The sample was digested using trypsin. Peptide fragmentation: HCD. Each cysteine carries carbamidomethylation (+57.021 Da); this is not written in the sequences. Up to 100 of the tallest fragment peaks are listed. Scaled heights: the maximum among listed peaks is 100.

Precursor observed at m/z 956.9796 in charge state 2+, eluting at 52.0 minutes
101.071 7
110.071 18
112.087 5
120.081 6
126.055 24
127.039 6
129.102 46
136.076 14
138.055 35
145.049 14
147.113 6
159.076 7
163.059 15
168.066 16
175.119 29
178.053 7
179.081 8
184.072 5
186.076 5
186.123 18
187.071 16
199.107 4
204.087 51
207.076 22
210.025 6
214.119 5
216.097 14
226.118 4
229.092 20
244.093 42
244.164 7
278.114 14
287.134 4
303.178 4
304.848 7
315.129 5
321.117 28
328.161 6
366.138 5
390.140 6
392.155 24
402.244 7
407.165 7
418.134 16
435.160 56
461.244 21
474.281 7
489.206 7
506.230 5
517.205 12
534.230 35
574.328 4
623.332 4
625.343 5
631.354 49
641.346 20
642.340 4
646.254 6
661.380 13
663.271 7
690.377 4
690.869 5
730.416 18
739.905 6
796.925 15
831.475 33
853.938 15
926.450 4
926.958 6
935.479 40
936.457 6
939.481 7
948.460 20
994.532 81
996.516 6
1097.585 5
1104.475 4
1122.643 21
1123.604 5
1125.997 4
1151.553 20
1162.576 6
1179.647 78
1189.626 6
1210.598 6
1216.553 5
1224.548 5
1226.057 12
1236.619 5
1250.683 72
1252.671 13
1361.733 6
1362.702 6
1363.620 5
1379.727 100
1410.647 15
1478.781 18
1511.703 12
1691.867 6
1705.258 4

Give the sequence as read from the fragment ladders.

With a charge of 2+, the precursor at m/z 956.9796 amounts to 1911.945 Da as a neutral molecule.

The y series goes from the C-terminus, and its starting value is water plus a proton (19.018):
y1 175.119: +156.101 = R
y ion 461.244: +286.125 = a gap, left open
y ion 574.328: +113.084 = L/I
y ion 631.354: +57.026 = G
y ion 730.416: +99.062 = V
y ion 831.475: +101.059 = T
y ion 994.532: +163.057 = Y
y ion 1122.643: +128.111 = K
y ion 1179.647: +57.004 = G
y ion 1250.683: +71.036 = A
y ion 1379.727: +129.044 = E
y ion 1478.781: +99.054 = V
What is left from the last y ion to MH+: 434.17 = a gap, left open

The b series is read from the N-terminus and starts from a proton (1.007):
b1 207.076: +206.069 = Y with the terminal +43.01
b2 321.117: +114.041 = N
b3 435.160: +114.043 = N
b4 534.230: +99.070 = V
b5 663.271: +129.041 = E

That gives (carb)-YNNVEAGKYTVGL{286.125}R; these steps do not settle the rest. Each L may be isoleucine.

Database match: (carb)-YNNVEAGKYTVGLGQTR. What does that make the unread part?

286.125: GQT, 286.128 by calculation
Its calculated mass is 1911.944 Da, and the precursor gives 1911.945.

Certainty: 99%
Peak identities: 101.071 is imm(Q) | 112.087 is imm(R-NH3) | 136.076 is imm(Y) | 175.119 is y1+ | 179.081 is a1+ | 186.123 is internal-GK | 207.076 is b1+ | 214.119 is internal-NV | 229.092 is internal-NN | 287.134 is internal-GQT | 321.117 is b2+ | 328.161 is internal-NNV | 407.165 is a3+ | 418.134 is b3-NH3+ | 435.160 is b3+ | 461.244 is y4+ | 517.205 is b4-NH3+ | 534.230 is b4+ | 574.328 is y5+ | 631.354 is y6+ | 646.254 is b5-NH3+ | 663.271 is b5+ | 690.377 is y13++ | 730.416 is y7+ | 739.905 is y14++ | 796.925 is y15++ | 831.475 is y8+ | 853.938 is y16++ | 948.460 is prec-NH3++ | 994.532 is y9+ | 1122.643 is y10+ | 1179.647 is y11+ | 1250.683 is y12+ | 1361.733 is y13-H2O+ | 1362.702 is y13-NH3+ | 1379.727 is y13+ | 1478.781 is y14+